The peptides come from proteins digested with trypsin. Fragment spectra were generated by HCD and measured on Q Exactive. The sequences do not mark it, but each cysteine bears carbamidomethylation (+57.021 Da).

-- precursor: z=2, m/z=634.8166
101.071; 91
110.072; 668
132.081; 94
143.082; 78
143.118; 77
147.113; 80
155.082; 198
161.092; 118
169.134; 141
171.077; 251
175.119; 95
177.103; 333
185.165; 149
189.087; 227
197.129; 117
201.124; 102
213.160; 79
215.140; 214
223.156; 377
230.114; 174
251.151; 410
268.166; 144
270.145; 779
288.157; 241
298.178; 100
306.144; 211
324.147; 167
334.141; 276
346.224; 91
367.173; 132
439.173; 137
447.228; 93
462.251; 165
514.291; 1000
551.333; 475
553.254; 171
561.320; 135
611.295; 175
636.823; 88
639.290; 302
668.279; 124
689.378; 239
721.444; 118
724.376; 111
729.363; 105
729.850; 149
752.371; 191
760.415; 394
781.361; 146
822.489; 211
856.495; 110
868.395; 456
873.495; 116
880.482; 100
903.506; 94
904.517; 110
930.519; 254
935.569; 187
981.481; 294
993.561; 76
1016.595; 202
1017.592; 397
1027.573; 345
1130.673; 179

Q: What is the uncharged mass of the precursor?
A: The expression (m/z − 1.00728) × 2 evaluates to 1267.619 Da.

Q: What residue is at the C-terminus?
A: Asparagine [N].

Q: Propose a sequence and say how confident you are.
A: STVLSLDWHPN
Confidence in the match: very strong, 99%
Alternatives: nothing close

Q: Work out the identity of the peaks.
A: y2 +PN (230.11), y3 +H (367.17), y4 +W (553.25), y5 +D (668.28), y6 +L (781.36), y7 +S (868.40), y8 +L (981.48), b2 +ST (189.09), b3 +V (288.16), b2-H2O (171.08), b3-H2O (270.15), a2 (161.09), int(DWH) (439.17), Imm-H (110.07)